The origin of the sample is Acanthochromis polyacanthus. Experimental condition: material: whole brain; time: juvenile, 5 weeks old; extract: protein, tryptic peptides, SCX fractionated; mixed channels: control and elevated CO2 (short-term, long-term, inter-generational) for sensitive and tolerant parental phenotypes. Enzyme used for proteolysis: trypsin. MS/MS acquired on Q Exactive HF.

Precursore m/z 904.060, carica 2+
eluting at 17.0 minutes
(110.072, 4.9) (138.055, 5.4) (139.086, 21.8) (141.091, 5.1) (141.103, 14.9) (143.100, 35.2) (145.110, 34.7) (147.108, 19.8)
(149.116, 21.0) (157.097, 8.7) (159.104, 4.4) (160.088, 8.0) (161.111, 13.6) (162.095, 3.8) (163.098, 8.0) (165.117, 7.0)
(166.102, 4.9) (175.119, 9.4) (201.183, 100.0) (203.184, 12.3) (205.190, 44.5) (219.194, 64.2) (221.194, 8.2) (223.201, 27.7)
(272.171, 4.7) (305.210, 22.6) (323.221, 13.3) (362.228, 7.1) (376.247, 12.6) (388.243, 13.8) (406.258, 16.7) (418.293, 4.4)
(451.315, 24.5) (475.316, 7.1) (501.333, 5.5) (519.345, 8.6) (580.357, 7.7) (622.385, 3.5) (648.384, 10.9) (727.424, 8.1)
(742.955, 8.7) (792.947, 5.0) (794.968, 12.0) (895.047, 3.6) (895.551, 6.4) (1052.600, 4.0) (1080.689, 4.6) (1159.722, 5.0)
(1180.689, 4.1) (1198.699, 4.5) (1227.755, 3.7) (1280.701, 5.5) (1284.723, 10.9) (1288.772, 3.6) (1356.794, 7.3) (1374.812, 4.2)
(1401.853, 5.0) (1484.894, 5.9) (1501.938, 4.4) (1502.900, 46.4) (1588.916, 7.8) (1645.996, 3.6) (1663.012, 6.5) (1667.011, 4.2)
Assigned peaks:
m/z 451.315: y1
m/z 305.210: tag ion
m/z 406.258: b1
m/z 648.384: b3
m/z 519.345: b2
m/z 727.424: y3
m/z 580.357: y2
m/z 1356.794: b6
m/z 895.551: prec-NH3 2+
m/z 501.333: b2-H2O
m/z 1159.722: y4
m/z 1401.853: y6
m/z 1080.689: b4
m/z 1227.755: b5
m/z 1288.772: y5
m/z 895.047: prec-H2O 2+
Peptide: (+304.21)-TIEK(+304.21)FEK(+304.21)
Estimated confidence: 90%
Elemental formula: C62[13C]21H139N18[15N]3O22
Calculated monoisotopic mass: 1806.1019 Da
Cleavages seen: 6 of 6
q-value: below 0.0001
Residues whose order the peaks leave open: none